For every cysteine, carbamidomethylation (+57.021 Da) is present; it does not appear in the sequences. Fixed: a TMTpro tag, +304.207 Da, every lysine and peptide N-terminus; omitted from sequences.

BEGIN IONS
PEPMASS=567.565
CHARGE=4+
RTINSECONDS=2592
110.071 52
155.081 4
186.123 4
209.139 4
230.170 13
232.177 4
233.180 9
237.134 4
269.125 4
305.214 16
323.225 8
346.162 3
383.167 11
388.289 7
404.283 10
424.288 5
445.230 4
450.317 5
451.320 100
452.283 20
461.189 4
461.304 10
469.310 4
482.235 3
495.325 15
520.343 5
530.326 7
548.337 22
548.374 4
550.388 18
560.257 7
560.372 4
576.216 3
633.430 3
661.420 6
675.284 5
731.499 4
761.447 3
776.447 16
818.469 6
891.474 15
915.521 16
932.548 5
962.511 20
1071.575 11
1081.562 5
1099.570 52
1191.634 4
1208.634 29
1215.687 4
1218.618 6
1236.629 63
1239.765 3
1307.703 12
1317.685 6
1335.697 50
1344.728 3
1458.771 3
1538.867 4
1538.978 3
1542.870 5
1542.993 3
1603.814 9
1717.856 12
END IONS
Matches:
1. VGSLDN(+0.98)AHHVPGGGNVK	99%
PTMs: deamidation on N6; Elemental formula: C86[13C]14H161N25[15N]4O30; Theoretical neutral mass: 2266.2315 Da; Share of listed intensity explained: 80%; Source protein: Microtubule-associated protein 2 (Map2, P15146); Organism: Rattus norvegicus; Stretches of unproven order: P11-G14
Peak annotations:
451.320 → y1
550.388 → y2
932.548 → y7
404.283 → b1
461.304 → b2
548.337 → b3
661.420 → b4
776.447 → b5
891.474 → b6
962.511 → b7
1099.570 → b8
1236.629 → b9
1335.697 → b10
1603.814 → b14
1717.856 → b15
761.447 → y5-NH3
818.469 → y6-NH3
915.521 → y7-NH3
530.326 → b3-H2O
1081.562 → b8-H2O
1218.618 → b9-H2O
1317.685 → b10-H2O
520.343 → a3
1071.575 → a8
1208.634 → a9
1307.703 → a10
155.081 → int PG
209.139 → int HV-CO
237.134 → int HV
269.125 → int PGGG
346.162 → int AHH
383.167 → int PGGGN
445.230 → int AHHV
461.189 → int N(+0.98)AHH
482.235 → int PGGGNV
110.071 → Imm-H
305.214 → intact tag

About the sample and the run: The sample was sourced from Rattus norvegicus. Recorded for this sample: material: hippocampus; time: aged (70 weeks old at start); tmt mix: ethanol gavage and water gavage rats; fraction: 24. Peptides were generated by digestion with trypsin. The experiment used Q Exactive HF as its mass spectrometer.